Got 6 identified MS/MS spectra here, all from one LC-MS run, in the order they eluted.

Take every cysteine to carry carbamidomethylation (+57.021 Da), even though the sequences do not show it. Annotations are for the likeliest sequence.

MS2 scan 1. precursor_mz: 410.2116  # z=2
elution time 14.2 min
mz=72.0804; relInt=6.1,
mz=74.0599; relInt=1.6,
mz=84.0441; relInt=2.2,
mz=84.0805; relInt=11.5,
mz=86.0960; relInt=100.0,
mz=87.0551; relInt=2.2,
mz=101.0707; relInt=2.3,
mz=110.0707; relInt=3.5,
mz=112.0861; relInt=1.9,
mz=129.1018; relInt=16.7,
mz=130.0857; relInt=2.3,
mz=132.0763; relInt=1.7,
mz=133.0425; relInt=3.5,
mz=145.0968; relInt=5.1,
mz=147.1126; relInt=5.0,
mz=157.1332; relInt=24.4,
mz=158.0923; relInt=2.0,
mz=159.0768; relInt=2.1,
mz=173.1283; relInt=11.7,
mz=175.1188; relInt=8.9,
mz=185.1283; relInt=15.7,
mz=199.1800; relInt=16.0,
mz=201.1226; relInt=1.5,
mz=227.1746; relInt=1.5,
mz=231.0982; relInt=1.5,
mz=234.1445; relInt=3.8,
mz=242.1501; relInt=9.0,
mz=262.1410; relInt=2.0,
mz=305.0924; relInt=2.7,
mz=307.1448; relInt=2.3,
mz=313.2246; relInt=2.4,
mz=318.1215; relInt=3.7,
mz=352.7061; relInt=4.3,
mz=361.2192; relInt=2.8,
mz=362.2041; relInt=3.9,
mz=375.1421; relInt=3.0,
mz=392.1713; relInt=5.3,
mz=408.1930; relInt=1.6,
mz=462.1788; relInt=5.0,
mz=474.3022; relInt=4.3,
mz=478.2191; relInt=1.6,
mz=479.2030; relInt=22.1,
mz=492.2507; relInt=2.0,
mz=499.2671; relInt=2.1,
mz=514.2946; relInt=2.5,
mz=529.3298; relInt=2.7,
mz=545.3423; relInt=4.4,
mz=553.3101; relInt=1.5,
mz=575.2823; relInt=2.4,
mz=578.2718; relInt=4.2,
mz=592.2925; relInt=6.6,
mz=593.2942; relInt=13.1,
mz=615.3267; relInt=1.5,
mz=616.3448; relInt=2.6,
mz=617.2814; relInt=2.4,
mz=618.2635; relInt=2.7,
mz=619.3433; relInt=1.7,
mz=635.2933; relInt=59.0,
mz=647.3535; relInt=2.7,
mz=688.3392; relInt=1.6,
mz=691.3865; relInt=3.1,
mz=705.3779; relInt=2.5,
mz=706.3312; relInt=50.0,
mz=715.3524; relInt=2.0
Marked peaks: 72.0804 (V immonium), 86.0960 (L/I immonium), 112.0861 (R-NH3 immonium), 133.0425 (C(cam) immonium), 157.1332 (a2+), 158.0923 (y1-NH3+), 175.1188 (y1+), 185.1283 (b2+), 231.0982 (y4-H2O++), 242.1501 (b3+), 305.0924 (int(SGC)), 318.1215 (y2-NH3+), 375.1421 (y3-NH3+), 392.1713 (y3+), 462.1788 (y4-NH3+), 479.2030 (y4+), 578.2718 (y5+), 617.2814 (y6-H2O+), 618.2635 (y6-NH3+), 635.2933 (y6+), 706.3312 (y7+)
Proposed sequence: IAGVSGCR
Match probability: 0.99
Bond coverage: 6 of 7
Precursor neutral mass: 818.409 Da

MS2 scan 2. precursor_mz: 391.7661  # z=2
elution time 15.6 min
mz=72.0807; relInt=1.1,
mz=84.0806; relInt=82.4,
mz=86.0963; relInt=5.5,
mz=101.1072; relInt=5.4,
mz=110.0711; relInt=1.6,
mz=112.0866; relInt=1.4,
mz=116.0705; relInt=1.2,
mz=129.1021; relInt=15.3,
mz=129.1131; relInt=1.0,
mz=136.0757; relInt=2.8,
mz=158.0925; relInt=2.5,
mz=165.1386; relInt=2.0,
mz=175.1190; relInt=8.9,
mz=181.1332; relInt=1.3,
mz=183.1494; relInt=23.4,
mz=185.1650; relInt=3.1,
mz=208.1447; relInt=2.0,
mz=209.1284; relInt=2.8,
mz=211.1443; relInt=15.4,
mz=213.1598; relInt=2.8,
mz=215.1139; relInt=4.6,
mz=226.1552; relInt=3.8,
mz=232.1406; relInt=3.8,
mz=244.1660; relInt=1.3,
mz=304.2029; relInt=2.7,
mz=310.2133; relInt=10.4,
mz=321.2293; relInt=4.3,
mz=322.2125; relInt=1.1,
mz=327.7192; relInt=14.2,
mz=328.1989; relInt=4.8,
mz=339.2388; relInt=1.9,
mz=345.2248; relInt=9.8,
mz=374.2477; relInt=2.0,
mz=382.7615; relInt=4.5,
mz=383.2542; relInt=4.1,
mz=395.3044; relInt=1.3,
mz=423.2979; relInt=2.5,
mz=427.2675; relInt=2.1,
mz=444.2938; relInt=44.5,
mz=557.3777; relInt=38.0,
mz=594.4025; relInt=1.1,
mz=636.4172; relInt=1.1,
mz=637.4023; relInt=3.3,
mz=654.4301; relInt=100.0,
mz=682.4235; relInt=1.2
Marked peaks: 72.0807 (V immonium), 84.0806 (K-NH3 immonium), 86.0963 (L/I immonium), 101.1072 (a1+), 112.0866 (R-NH3 immonium), 129.1131 (R immonium), 158.0925 (y1-NH3+), 175.1190 (y1+), 185.1650 (int(IV-CO)), 208.1447 (b2-H2O+), 209.1284 (b2-NH3+), 211.1443 (b4-NH3++), 213.1598 (int(IV)), 215.1139 (y2-NH3+), 226.1552 (b2+), 232.1406 (y2+), 310.2133 (int(PIV)), 321.2293 (b3-H2O+), 322.2125 (b3-NH3+), 327.7192 (y6++), 328.1989 (y3-NH3+), 339.2388 (b3+), 345.2248 (y3+), 382.7615 (precursor-H2O++), 383.2542 (precursor-NH3++), 423.2979 (int(PIVI)), 427.2675 (y4-NH3+), 444.2938 (y4+), 557.3777 (y5+), 637.4023 (y6-NH3+), 654.4301 (y6+)
Proposed sequence: KPIVIGR
Match probability: 0.99
Bond coverage: 6 of 6
Precursor neutral mass: 781.518 Da

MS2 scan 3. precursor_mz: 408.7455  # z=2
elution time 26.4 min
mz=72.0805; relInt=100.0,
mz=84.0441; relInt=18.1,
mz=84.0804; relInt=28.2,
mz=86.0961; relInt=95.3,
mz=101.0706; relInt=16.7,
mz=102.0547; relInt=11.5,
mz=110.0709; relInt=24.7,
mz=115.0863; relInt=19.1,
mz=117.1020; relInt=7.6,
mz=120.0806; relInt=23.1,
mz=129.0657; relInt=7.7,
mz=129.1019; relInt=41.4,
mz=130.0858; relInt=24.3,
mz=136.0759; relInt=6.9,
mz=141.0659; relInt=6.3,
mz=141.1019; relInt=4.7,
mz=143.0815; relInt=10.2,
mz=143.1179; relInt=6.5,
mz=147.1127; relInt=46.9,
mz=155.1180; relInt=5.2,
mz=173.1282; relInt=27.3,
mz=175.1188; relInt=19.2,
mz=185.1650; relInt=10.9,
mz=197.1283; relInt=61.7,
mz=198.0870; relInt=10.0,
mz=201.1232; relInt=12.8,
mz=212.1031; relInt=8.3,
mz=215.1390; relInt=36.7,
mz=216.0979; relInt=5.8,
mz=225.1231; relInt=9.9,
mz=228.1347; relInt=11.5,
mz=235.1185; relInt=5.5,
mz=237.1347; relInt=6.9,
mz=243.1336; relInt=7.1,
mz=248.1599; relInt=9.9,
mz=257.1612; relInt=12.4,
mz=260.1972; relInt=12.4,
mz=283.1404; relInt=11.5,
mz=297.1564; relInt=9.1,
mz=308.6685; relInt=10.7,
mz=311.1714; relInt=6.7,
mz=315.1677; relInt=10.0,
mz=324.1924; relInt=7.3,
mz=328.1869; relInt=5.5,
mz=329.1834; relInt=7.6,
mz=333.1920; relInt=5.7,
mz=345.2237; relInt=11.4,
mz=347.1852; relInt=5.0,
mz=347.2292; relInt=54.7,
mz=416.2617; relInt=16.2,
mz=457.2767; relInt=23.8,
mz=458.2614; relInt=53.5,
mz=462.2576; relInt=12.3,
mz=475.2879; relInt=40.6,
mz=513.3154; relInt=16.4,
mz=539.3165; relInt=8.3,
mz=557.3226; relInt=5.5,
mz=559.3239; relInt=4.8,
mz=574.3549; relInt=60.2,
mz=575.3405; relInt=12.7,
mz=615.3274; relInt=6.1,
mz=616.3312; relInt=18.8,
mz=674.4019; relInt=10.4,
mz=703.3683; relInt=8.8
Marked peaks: 72.0805 (V immonium), 84.0804 (K-NH3 immonium), 86.0961 (L/I immonium), 115.0863 (a2+), 129.1019 (y1-H2O+), 130.0858 (y1-NH3+), 143.0815 (b2+), 147.1127 (y1+), 248.1599 (y2+), 328.1869 (int(VID)), 347.2292 (y3+), 462.2576 (y4+), 575.3405 (y5+), 674.4019 (y6+)
Proposed sequence: AAVIDVTK
Match probability: 0.95
Bond coverage: 6 of 7
Precursor neutral mass: 815.476 Da

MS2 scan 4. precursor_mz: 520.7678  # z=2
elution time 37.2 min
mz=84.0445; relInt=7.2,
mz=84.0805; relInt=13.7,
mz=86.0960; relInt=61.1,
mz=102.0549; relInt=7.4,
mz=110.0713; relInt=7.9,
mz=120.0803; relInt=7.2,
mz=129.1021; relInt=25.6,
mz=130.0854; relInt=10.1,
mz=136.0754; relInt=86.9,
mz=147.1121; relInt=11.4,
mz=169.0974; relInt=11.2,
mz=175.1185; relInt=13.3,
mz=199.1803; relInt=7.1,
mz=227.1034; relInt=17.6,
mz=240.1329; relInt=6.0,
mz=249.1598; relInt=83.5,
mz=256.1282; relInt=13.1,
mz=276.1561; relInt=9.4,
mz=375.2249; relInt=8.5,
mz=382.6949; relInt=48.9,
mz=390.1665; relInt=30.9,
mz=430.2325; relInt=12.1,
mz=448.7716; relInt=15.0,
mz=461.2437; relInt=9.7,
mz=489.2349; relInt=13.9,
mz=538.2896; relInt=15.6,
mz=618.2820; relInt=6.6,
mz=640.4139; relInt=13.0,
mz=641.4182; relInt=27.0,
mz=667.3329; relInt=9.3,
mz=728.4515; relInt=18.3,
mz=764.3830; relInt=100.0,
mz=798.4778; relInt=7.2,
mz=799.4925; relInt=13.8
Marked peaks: 84.0445 (E-H2O immonium), 84.0805 (K-NH3 immonium), 86.0960 (L/I immonium), 102.0549 (E immonium), 129.1021 (y1-H2O+), 130.0854 (y1-NH3+), 136.0754 (Y immonium), 147.1121 (y1+), 227.1034 (int(PE)), 249.1598 (a2+), 276.1561 (y2+), 375.2249 (y3+), 382.6949 (y6++), 390.1665 (int(PEY)), 430.2325 (y7-H2O++), 489.2349 (int(PEYV)), 538.2896 (y4+), 618.2820 (int(PEYVE)), 667.3329 (y5+), 764.3830 (y6+)
Proposed sequence: YIPEYVEK
Match probability: 0.99
Bond coverage: 6 of 7
Precursor neutral mass: 1039.521 Da

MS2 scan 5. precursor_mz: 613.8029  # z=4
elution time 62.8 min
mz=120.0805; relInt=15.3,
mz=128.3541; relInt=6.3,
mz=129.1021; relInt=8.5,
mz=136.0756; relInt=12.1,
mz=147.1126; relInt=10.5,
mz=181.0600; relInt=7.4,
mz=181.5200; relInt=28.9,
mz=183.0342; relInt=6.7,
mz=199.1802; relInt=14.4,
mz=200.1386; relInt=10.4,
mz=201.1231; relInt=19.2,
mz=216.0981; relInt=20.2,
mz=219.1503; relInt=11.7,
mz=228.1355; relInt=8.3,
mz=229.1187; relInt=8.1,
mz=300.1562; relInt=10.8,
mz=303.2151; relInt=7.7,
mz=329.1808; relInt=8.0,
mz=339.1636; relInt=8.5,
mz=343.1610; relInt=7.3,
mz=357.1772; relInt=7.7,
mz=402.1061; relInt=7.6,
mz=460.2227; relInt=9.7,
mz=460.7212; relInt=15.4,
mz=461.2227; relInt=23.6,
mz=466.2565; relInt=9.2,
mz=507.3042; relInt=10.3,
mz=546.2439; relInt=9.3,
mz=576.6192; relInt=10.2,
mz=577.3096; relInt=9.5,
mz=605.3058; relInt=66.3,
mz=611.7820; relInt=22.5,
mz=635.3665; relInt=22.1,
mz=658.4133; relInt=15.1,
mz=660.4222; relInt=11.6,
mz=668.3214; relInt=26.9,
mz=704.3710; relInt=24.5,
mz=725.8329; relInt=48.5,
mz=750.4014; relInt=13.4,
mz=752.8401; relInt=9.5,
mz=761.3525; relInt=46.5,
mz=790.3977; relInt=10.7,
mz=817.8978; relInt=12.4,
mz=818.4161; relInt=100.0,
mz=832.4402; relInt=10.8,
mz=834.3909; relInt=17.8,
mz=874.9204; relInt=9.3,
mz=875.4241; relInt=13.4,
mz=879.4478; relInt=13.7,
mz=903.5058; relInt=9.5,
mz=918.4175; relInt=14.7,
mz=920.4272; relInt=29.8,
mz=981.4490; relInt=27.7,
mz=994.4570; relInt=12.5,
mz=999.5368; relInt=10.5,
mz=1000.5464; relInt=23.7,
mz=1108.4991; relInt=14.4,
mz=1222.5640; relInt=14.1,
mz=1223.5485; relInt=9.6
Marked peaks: 120.0805 (F immonium), 129.1021 (y1-H2O+), 136.0756 (Y immonium), 147.1126 (y1+), 200.1386 (int(NL-CO)), 201.1231 (int(EV-CO)), 228.1355 (int(NL)), 229.1187 (int(EV)), 300.1562 (int(LAD)), 303.2151 (y2+), 343.1610 (int(EVN)), 466.2565 (b8++), 507.3042 (y4+), 546.2439 (y9-NH3++), 577.3096 (a5+), 605.3058 (b5+), 611.7820 (y10++), 635.3665 (y5+), 668.3214 (y11++), 704.3710 (b6+), 725.8329 (y12++), 750.4014 (y6+), 752.8401 (y13-NH3++), 761.3525 (y13++), 817.8978 (y14++), 818.4161 (b7+), 874.9204 (y15++), 875.4241 (y15++ isotope), 879.4478 (y7+), 994.4570 (y8+), 1108.4991 (y9+), 1222.5640 (y10+)
Proposed sequence: GRVYEVNLADLNNDEDQGFRK
Match probability: 0.99
Bond coverage: 15 of 20
Precursor neutral mass: 2451.182 Da

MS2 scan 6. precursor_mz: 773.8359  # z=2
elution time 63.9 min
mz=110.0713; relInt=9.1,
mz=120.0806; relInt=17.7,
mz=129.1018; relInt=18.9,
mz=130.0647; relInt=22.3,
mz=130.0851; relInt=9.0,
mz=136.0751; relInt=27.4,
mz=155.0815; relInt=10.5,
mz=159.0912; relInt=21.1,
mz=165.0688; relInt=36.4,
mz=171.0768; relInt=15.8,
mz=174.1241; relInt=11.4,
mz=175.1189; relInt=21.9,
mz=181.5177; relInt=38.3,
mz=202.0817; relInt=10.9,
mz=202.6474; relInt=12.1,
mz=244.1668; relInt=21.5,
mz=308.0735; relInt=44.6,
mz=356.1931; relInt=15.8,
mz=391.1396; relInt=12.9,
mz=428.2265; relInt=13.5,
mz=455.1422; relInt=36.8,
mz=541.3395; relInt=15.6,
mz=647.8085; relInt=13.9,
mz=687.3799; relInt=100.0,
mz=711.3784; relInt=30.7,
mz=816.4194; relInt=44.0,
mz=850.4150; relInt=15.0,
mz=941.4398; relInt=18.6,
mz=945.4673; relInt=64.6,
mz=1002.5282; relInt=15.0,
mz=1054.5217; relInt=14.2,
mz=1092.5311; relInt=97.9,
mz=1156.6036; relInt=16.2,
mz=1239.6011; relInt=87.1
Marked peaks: 120.0806 (F immonium), 175.1189 (y1+), 308.0735 (b2+), 455.1422 (b3+), 687.3799 (y6+), 816.4194 (y7+), 945.4673 (y8+), 1092.5311 (y9+), 1239.6011 (y10+)
Proposed sequence: M[+15.9949]CFFEEPSQSLR
Match probability: 0.99
Bond coverage: 6 of 11
Precursor neutral mass: 1545.657 Da

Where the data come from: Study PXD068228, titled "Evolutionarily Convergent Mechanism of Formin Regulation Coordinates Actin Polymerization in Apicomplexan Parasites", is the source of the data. Organism(s): Toxoplasma gondii ME49. Enzyme used for proteolysis: trypsin. MS used: Orbitrap Eclipse.